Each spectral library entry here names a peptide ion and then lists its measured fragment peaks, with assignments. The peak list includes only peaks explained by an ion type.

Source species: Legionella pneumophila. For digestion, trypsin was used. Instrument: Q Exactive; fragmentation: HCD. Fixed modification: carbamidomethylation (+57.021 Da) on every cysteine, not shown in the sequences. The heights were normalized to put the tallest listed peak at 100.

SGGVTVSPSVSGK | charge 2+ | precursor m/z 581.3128
861.467 / 100 y9
760.420 / 44 y8
661.351 / 80 y7
574.319 / 49 y6
483.256 / 8 b6-H2O
402.198 / 11 b5
384.187 / 21 b5-H2O
371.192 / 9 int(VSPS)
301.150 / 17 b4
291.166 / 26 y3
273.155 / 57 y3-H2O
202.082 / 61 b3
201.123 / 9 int(VT)
173.128 / 8 int(VT-CO)
147.113 / 6 y1
145.061 / 11 b2
129.102 / 35 y1-H2O
Est. probability: 0.90

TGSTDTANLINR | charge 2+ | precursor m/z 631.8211
1161.586 / 9 y11
1104.564 / 23 y10
1017.532 / 52 y9
916.485 / 92 y8
898.474 / 10 y8-H2O
801.458 / 100 y7
700.410 / 80 y6
629.373 / 71 y5
622.815 / 9 parent-H2O²⁺
515.330 / 34 y4
500.264 / 13 y9-H2O²⁺
462.183 / 13 b5
444.172 / 14 b5-H2O
402.246 / 50 y3
329.145 / 19 b4-H2O
289.162 / 50 y2
272.135 / 8 y2-NH3
246.108 / 27 b3
228.098 / 27 b3-H2O
217.082 / 13 int(TD)
189.087 / 15 int(ST)
175.119 / 26 y1
171.076 / 21 int(ST-H2O)
161.092 / 9 int(ST-CO)
159.076 / 71 b2
131.082 / 22 a2
Est. probability: 0.99

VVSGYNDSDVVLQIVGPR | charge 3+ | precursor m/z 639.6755
1135.526 / 16 b11
1036.458 / 35 b10
1018.448 / 11 b10-H2O
937.390 / 47 b9
881.557 / 43 y8
782.488 / 100 y7
669.404 / 95 y6
652.377 / 13 y6-NH3
541.346 / 75 y5
428.261 / 92 y4
329.193 / 96 y3
312.166 / 12 y3-NH3
272.171 / 16 y2
242.150 / 35 int(LQ)
221.092 / 10 int(GY)
213.160 / 11 int(VL)
199.144 / 31 b2
187.108 / 40 int(VS)
185.165 / 11 int(VL-CO)
175.119 / 16 y1
171.149 / 69 a2
136.076 / 28 imm. Y
101.071 / 15 imm. Q
Est. probability: 0.99

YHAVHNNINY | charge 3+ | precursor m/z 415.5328
836.382 / 8 b7
608.294 / 8 b5
418.694 / 81 b7²⁺
410.180 / 8 b7-NH3²⁺
372.167 / 10 b3
361.672 / 24 b6²⁺
301.130 / 45 b2
273.135 / 10 a2
182.082 / 40 y1
136.076 / 100 imm. Y
110.072 / 22 imm. H
Est. probability: 0.99

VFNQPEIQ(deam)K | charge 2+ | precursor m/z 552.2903
1004.504 / 19 y8
857.436 / 73 y7
840.409 / 12 y7-NH3
726.365 / 15 y6-NH3
725.383 / 9 y6-H2O
615.335 / 100 y5
469.229 / 13 int(PEIQ(deam))
389.239 / 15 y3
361.187 / 8 b3
340.187 / 10 int(PEI)
276.155 / 13 y2
262.118 / 11 int(FN)
247.144 / 34 b2
243.109 / 20 int(NQ)
227.103 / 12 int(PE)
226.118 / 10 int(QP)
219.149 / 100 a2
209.092 / 9 int(PE-H2O)
147.113 / 14 y1
129.102 / 24 y1-H2O
120.081 / 98 imm. F
Est. probability: 0.99

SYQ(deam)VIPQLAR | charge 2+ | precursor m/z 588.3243
925.547 / 34 y8
796.504 / 28 y7
697.436 / 34 y6
584.352 / 100 y5
479.214 / 16 b4
380.145 / 40 b3
359.240 / 8 y3
251.103 / 35 b2
229.118 / 9 int(Q(deam)V)
223.108 / 72 a2
201.123 / 9 int(Q(deam)V-CO)
175.119 / 14 y1
136.076 / 20 imm. Y
101.071 / 7 imm. Q
Est. probability: 0.99